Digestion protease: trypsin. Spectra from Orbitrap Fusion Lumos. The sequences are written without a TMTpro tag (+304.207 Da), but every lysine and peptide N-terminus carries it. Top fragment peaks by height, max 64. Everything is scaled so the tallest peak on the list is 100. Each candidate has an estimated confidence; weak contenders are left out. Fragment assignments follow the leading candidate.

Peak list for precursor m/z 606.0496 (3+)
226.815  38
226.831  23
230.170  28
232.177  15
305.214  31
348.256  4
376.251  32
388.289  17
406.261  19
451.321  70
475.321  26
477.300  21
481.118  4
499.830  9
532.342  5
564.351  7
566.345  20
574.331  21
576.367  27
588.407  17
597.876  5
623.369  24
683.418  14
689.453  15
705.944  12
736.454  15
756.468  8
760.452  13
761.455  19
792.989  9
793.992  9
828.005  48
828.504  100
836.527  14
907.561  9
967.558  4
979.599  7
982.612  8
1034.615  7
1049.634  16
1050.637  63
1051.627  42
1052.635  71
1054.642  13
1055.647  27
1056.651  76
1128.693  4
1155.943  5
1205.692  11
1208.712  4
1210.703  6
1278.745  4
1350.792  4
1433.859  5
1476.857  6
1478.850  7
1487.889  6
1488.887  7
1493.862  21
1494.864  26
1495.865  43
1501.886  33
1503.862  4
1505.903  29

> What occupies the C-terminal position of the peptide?
Lysine (K).

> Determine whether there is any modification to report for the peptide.
No, none to report.

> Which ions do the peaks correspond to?
451.321: y1
566.345: y2
499.830: y3++
564.351: y4++
705.944: y7++
406.261: b1
477.300: b2
576.367: b3
689.453: b4
683.418: b7++
305.214: tag ion

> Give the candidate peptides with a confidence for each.
TAVIEKDK
Confidence: 0.99
Competing matches: none found